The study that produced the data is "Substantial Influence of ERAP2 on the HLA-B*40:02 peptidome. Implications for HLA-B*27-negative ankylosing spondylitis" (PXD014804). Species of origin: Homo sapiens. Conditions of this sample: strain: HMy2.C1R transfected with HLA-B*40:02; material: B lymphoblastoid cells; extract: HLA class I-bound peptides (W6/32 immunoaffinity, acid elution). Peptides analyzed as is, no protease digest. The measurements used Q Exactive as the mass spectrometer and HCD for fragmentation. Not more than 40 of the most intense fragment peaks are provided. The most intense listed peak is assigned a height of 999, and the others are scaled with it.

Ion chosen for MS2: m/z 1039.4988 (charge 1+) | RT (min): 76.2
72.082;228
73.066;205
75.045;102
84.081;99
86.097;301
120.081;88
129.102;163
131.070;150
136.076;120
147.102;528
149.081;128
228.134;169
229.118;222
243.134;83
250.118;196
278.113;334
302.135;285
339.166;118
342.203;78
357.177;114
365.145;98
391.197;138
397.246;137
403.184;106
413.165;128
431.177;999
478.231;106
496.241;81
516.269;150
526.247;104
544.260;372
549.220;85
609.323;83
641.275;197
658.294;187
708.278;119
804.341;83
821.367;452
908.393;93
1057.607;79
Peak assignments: {"y4+": 496.241, "y5+": 609.323, "b3+": 302.135, "b4+": 431.177, "b5+": 544.260, "b7+": 821.367, "b8+": 908.393, "y4-H2O+": 478.231, "b4-H2O+": 413.165, "b5-H2O+": 526.247, "b6-NH3+": 641.275, "b7-NH3+": 804.341, "a4+": 403.184, "a5+": 516.269, "int. IN": 228.134, "int. VE": 229.118, "int. EI": 243.134, "int. NY-CO": 250.118, "int. NY": 278.113, "int. EIN-H2O": 339.166, "int. VEI": 342.203, "int. EIN": 357.177, "int. NYS": 365.145, "int. INY": 391.197, "imm. V": 72.082, "imm. L/I": 86.097, "imm. Y": 136.076}
Peptide call: SDVEINYSL (secure, 99%)
PTMs: none
Formula: C45H70N10O18
Calculated mass: 1038.4870 Da
Precursor mass error: +4.4 ppm
Measured neutral mass: 1038.492 Da
Order taken from the database: S1-V3, N6-Y7